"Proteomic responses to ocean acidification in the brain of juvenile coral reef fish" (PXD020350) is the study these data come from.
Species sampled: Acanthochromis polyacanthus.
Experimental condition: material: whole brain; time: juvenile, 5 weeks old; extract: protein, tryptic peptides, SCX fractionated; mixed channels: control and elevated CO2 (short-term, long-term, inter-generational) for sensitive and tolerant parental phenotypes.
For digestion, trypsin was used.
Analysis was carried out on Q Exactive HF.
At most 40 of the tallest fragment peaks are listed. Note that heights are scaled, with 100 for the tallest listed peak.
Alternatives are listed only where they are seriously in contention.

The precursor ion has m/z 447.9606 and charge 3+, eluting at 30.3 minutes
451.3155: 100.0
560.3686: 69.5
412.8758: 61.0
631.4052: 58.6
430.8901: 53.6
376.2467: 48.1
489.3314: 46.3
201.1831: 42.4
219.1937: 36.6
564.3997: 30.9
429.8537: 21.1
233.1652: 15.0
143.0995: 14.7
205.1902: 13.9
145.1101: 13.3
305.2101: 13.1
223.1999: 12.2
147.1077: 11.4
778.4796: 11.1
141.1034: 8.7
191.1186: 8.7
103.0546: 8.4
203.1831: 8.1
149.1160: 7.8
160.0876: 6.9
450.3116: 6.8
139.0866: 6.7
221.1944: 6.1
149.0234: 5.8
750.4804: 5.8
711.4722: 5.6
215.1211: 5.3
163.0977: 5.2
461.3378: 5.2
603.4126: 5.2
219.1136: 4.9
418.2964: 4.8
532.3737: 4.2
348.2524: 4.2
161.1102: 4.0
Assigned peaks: 451.3155 [y1], 564.3997 [y2], 711.4722 [y3], 376.2467 [b1], 489.3314 [b2], 560.3686 [b3], 631.4052 [b4], 778.4796 [b5], 348.2524 [a1], 461.3378 [a2], 532.3737 [a3], 603.4126 [a4], 750.4804 [a5], 191.1186 [AF-CO internal], 219.1136 [AF internal], 305.2101 [intact tag]
Best candidate: (itraq8)-ALAAFLK(itraq8), near certain, 99%
Molecular formula: C50[13C]14H108N14[15N]2O14
Calculated monoisotopic mass: 1340.8641 Da
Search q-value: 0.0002
Residues the ladder does not order: none